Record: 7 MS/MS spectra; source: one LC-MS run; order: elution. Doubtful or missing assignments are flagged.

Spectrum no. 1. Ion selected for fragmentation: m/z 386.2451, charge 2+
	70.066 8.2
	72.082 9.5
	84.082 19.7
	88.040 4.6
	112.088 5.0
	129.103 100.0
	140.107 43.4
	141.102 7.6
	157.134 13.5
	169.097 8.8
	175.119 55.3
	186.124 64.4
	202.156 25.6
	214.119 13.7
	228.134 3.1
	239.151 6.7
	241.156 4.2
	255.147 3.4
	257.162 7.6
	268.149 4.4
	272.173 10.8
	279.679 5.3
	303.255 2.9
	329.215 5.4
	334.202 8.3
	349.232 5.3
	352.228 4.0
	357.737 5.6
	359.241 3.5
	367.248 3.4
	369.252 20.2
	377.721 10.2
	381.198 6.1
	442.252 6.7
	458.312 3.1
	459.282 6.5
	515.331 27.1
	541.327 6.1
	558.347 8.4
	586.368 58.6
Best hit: GKAGVK(+56.03)R [0.90]
Molecular formula: C33H62N12O9; Bond coverage: 6 of 6; Protein's organism: Homo sapiens
Matched peaks:
	70.066 8.2 "?"
	72.082 9.5 "imm V"
	84.082 19.7 "imm K-NH3"
	88.040 4.6 "?"
	112.088 5.0 "imm R-NH3"
	129.103 100.0 "?"
	140.107 43.4 "?"
	141.102 7.6 "?"
	157.134 13.5 "?"
	169.097 8.8 "b2-NH3"
	175.119 55.3 "y1"
	186.124 64.4 "b2"
	202.156 25.6 "?"
	214.119 13.7 "?"
	228.134 3.1 "AGV internal"
	239.151 6.7 "b3-H2O"
	241.156 4.2 "?"
	255.147 3.4 "?"
	257.162 7.6 "b3"
	268.149 4.4 "?"
	272.173 10.8 "?"
	279.679 5.3 "?"
	303.255 2.9 "?"
	329.215 5.4 "?"
	334.202 8.3 "?"
	349.232 5.3 "?"
	352.228 4.0 "?"
	357.737 5.6 "y6²⁺"
	359.241 3.5 "y2"
	367.248 3.4 "?"
	369.252 20.2 "?"
	377.721 10.2 "?"
	381.198 6.1 "?"
	442.252 6.7 "?"
	458.312 3.1 "y3"
	459.282 6.5 "?"
	515.331 27.1 "y4"
	541.327 6.1 "?"
	558.347 8.4 "?"
	586.368 58.6 "y5"

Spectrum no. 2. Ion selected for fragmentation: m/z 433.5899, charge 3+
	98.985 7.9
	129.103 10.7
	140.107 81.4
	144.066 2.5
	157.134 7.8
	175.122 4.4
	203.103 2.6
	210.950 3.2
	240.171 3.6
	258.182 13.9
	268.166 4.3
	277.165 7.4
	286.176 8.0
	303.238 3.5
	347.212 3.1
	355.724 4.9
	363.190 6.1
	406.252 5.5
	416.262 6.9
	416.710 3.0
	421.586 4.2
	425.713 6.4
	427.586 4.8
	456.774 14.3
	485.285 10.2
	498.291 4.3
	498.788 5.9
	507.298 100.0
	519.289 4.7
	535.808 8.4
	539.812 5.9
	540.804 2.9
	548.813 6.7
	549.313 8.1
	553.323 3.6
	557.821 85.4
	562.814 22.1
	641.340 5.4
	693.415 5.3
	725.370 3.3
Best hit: K(+56.03)TTTTPGRKPR [0.85]
Molecular formula: C55H99N19O17; Bond coverage: 6 of 10; Protein's organism: Homo sapiens
Matched peaks:
	98.985 7.9 "?"
	129.103 10.7 "?"
	140.107 81.4 "?"
	144.066 2.5 "?"
	157.134 7.8 "a1"
	175.122 4.4 "y1"
	203.103 2.6 "TT internal"
	210.950 3.2 "?"
	240.171 3.6 "?"
	258.182 13.9 "a2"
	268.166 4.3 "b2-H2O"
	277.165 7.4 "?"
	286.176 8.0 "b2"
	303.238 3.5 "?"
	347.212 3.1 "y6-NH3²⁺"
	355.724 4.9 "y6²⁺"
	363.190 6.1 "b7-H2O²⁺"
	406.252 5.5 "y7²⁺"
	416.262 6.9 "?"
	416.710 3.0 "?"
	421.586 4.2 "?"
	425.713 6.4 "?"
	427.586 4.8 "precursor-H2O³⁺"
	456.774 14.3 "y8²⁺"
	485.285 10.2 "?"
	498.291 4.3 "y9-H2O²⁺"
	498.788 5.9 "y9-NH3²⁺"
	507.298 100.0 "y9²⁺"
	519.289 4.7 "?"
	535.808 8.4 "?"
	539.812 5.9 "?"
	540.804 2.9 "?"
	548.813 6.7 "y10-H2O²⁺"
	549.313 8.1 "y10-NH3²⁺"
	553.323 3.6 "?"
	557.821 85.4 "y10²⁺"
	562.814 22.1 "?"
	641.340 5.4 "?"
	693.415 5.3 "y6-NH3"
	725.370 3.3 "?"

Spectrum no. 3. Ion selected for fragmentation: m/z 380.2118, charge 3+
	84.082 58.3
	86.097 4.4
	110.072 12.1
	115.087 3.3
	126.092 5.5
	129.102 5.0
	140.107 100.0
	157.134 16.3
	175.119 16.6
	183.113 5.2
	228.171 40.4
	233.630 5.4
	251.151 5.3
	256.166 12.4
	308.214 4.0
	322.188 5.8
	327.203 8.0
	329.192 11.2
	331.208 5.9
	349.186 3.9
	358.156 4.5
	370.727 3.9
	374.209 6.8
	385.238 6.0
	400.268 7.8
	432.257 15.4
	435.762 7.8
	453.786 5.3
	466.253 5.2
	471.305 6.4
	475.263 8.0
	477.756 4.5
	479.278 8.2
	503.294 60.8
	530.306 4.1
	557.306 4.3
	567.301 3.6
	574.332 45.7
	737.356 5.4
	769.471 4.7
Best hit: K(+56.03)HLHTHGPR [0.75]
Matched peaks:
	84.082 58.3 "?"
	86.097 4.4 "imm L/I"
	110.072 12.1 "imm H"
	115.087 3.3 "?"
	126.092 5.5 "?"
	129.102 5.0 "?"
	140.107 100.0 "?"
	157.134 16.3 "a1"
	175.119 16.6 "y1"
	183.113 5.2 "?"
	228.171 40.4 "?"
	233.630 5.4 "y4²⁺"
	251.151 5.3 "?"
	256.166 12.4 "?"
	308.214 4.0 "?"
	322.188 5.8 "b2"
	327.203 8.0 "?"
	329.192 11.2 "y3"
	331.208 5.9 "?"
	349.186 3.9 "?"
	358.156 4.5 "?"
	370.727 3.9 "?"
	374.209 6.8 "precursor-H2O³⁺"
	385.238 6.0 "?"
	400.268 7.8 "?"
	432.257 15.4 "?"
	435.762 7.8 "?"
	453.786 5.3 "?"
	466.253 5.2 "y4"
	471.305 6.4 "?"
	475.263 8.0 "?"
	477.756 4.5 "y8²⁺"
	479.278 8.2 "?"
	503.294 60.8 "?"
	530.306 4.1 "?"
	557.306 4.3 "?"
	567.301 3.6 "y5"
	574.332 45.7 "?"
	737.356 5.4 "?"
	769.471 4.7 "?"

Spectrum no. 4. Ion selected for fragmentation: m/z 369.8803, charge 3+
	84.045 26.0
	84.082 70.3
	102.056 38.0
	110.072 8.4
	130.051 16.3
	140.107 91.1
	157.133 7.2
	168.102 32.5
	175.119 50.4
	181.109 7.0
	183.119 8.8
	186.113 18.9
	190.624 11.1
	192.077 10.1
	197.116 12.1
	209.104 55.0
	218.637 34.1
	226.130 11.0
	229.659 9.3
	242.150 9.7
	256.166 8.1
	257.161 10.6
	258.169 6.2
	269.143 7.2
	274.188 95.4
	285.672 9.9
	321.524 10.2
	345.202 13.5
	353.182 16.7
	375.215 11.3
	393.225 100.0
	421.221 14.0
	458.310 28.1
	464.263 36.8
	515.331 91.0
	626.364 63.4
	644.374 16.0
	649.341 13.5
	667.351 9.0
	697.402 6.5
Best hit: AHK(+56.03)AEGK(+56.03)VR [0.90]
Molecular formula: C48H82N16O14; Bond coverage: 7 of 8; Protein's organism: Homo sapiens
Matched peaks:
	84.045 26.0 "imm E-H2O"
	84.082 70.3 "?"
	102.056 38.0 "imm E"
	110.072 8.4 "imm H"
	130.051 16.3 "?"
	140.107 91.1 "?"
	157.133 7.2 "?"
	168.102 32.5 "?"
	175.119 50.4 "y1"
	181.109 7.0 "a2"
	183.119 8.8 "?"
	186.113 18.9 "?"
	190.624 11.1 "?"
	192.077 10.1 "?"
	197.116 12.1 "b3²⁺"
	209.104 55.0 "b2"
	218.637 34.1 "?"
	226.130 11.0 "?"
	229.659 9.3 "y3²⁺"
	242.150 9.7 "GK(+56.03) internal"
	256.166 8.1 "K(+56.03)A internal"
	257.161 10.6 "y2-NH3"
	258.169 6.2 "y4²⁺"
	269.143 7.2 "?"
	274.188 95.4 "y2"
	285.672 9.9 "?"
	321.524 10.2 "?"
	345.202 13.5 "?"
	353.182 16.7 "?"
	375.215 11.3 "b3-H2O"
	393.225 100.0 "b3"
	421.221 14.0 "?"
	458.310 28.1 "y3"
	464.263 36.8 "b4"
	515.331 91.0 "y4"
	626.364 63.4 "y5-H2O"
	644.374 16.0 "y5"
	649.341 13.5 "?"
	667.351 9.0 "?"
	697.402 6.5 "y6-H2O"

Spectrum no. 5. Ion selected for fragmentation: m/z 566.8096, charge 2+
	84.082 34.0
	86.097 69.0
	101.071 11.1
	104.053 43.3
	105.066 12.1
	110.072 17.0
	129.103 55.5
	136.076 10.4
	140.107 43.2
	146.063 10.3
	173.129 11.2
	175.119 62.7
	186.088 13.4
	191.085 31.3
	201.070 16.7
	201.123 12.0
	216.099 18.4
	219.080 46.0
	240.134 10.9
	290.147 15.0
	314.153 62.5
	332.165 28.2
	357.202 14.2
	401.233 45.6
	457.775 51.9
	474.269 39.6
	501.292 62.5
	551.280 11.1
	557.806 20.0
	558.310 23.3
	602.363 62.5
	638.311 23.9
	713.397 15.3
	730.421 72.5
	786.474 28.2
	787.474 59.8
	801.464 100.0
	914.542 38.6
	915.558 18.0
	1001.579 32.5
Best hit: MSLAQKK(+56.03)DR [0.85]
Molecular formula: C47H85N15O15S; Bond coverage: 8 of 8; Protein's organism: Homo sapiens
Matched peaks:
	84.082 34.0 "imm K-NH3"
	86.097 69.0 "imm L/I"
	101.071 11.1 "imm Q"
	104.053 43.3 "imm M"
	105.066 12.1 "?"
	110.072 17.0 "?"
	129.103 55.5 "?"
	136.076 10.4 "?"
	140.107 43.2 "?"
	146.063 10.3 "?"
	173.129 11.2 "SL-CO internal"
	175.119 62.7 "y1"
	186.088 13.4 "?"
	191.085 31.3 "a2"
	201.070 16.7 "b2-H2O"
	201.123 12.0 "SL internal"
	216.099 18.4 "?"
	219.080 46.0 "b2"
	240.134 10.9 "?"
	290.147 15.0 "y2"
	314.153 62.5 "b3-H2O"
	332.165 28.2 "b3"
	357.202 14.2 "y5-NH3²⁺"
	401.233 45.6 "y6²⁺"
	457.775 51.9 "y7²⁺"
	474.269 39.6 "y3"
	501.292 62.5 "y8²⁺"
	551.280 11.1 "?"
	557.806 20.0 "precursor-H2O²⁺"
	558.310 23.3 "precursor-H2O²⁺ isotope"
	602.363 62.5 "y4"
	638.311 23.9 "?"
	713.397 15.3 "y5-NH3"
	730.421 72.5 "y5"
	786.474 28.2 "?"
	787.474 59.8 "?"
	801.464 100.0 "y6"
	914.542 38.6 "y7"
	915.558 18.0 "?"
	1001.579 32.5 "y8"

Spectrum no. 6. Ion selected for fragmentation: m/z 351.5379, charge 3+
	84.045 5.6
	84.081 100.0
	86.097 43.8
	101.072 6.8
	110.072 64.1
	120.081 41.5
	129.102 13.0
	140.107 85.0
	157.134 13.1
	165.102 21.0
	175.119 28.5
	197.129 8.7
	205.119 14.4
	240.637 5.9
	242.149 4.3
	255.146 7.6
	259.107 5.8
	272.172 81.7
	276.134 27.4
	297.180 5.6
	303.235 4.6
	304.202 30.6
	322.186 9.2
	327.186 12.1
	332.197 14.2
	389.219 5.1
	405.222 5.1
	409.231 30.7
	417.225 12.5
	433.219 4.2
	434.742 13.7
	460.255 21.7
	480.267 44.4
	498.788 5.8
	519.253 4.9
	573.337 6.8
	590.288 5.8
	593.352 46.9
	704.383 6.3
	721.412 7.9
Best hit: K(+56.03)FQLAHPR [0.85]
Molecular formula: C49H77N15O11; Bond coverage: 7 of 7; Protein's organism: Homo sapiens
Matched peaks:
	84.045 5.6 "imm Q-NH3"
	84.081 100.0 "?"
	86.097 43.8 "imm L/I"
	101.072 6.8 "imm Q"
	110.072 64.1 "imm H"
	120.081 41.5 "imm F"
	129.102 13.0 "?"
	140.107 85.0 "?"
	157.134 13.1 "a1"
	165.102 21.0 "?"
	175.119 28.5 "y1"
	197.129 8.7 "?"
	205.119 14.4 "y3²⁺"
	240.637 5.9 "y4²⁺"
	242.149 4.3 "QL internal"
	255.146 7.6 "y2-NH3"
	259.107 5.8 "?"
	272.172 81.7 "y2"
	276.134 27.4 "FQ internal"
	297.180 5.6 "y5²⁺"
	303.235 4.6 "?"
	304.202 30.6 "a2"
	322.186 9.2 "LAH internal"
	327.186 12.1 "?"
	332.197 14.2 "b2"
	389.219 5.1 "FQL internal"
	405.222 5.1 "?"
	409.231 30.7 "y3"
	417.225 12.5 "?"
	433.219 4.2 "?"
	434.742 13.7 "y7²⁺"
	460.255 21.7 "b3"
	480.267 44.4 "y4"
	498.788 5.8 "?"
	519.253 4.9 "?"
	573.337 6.8 "b4"
	590.288 5.8 "?"
	593.352 46.9 "y5"
	704.383 6.3 "y6-NH3"
	721.412 7.9 "y6"

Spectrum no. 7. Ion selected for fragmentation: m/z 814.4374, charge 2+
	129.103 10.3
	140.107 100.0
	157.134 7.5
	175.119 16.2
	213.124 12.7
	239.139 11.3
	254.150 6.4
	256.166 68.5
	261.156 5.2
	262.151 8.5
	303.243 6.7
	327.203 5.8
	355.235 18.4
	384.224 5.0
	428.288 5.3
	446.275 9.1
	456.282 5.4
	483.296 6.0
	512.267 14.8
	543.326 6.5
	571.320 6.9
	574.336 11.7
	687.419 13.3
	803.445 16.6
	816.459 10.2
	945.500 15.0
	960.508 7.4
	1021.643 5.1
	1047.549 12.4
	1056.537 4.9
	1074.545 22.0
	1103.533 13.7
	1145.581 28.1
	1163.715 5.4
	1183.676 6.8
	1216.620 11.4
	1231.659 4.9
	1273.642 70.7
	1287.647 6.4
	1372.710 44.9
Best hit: AK(+56.03)VGAAEEELQK(+56.03)SR [0.90]
Molecular formula: C69H118N20O25; Bond coverage: 12 of 13; Protein's organism: Homo sapiens
Matched peaks:
	129.103 10.3 "?"
	140.107 100.0 "?"
	157.134 7.5 "?"
	175.119 16.2 "y1"
	213.124 12.7 "?"
	239.139 11.3 "b2-NH3"
	254.150 6.4 "?"
	256.166 68.5 "b2"
	261.156 5.2 "?"
	262.151 8.5 "y2"
	303.243 6.7 "?"
	327.203 5.8 "?"
	355.235 18.4 "b3"
	384.224 5.0 "?"
	428.288 5.3 "?"
	446.275 9.1 "y3"
	456.282 5.4 "?"
	483.296 6.0 "b5"
	512.267 14.8 "?"
	543.326 6.5 "?"
	571.320 6.9 "?"
	574.336 11.7 "y4"
	687.419 13.3 "y5"
	803.445 16.6 "?"
	816.459 10.2 "y6"
	945.500 15.0 "y7"
	960.508 7.4 "?"
	1021.643 5.1 "?"
	1047.549 12.4 "?"
	1056.537 4.9 "y8-H2O"
	1074.545 22.0 "y8"
	1103.533 13.7 "?"
	1145.581 28.1 "y9"
	1163.715 5.4 "?"
	1183.676 6.8 "?"
	1216.620 11.4 "y10"
	1231.659 4.9 "?"
	1273.642 70.7 "y11"
	1287.647 6.4 "?"
	1372.710 44.9 "y12"

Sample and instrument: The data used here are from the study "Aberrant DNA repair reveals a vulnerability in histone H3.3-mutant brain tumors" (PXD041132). The sample comes from Homo sapiens. Sample details: strain: U2OS; material: cells (histone gel bands from total extract). Protease for the digest: trypsin. The fragmentation method was HCD, and the measurements were made on Q Exactive HF.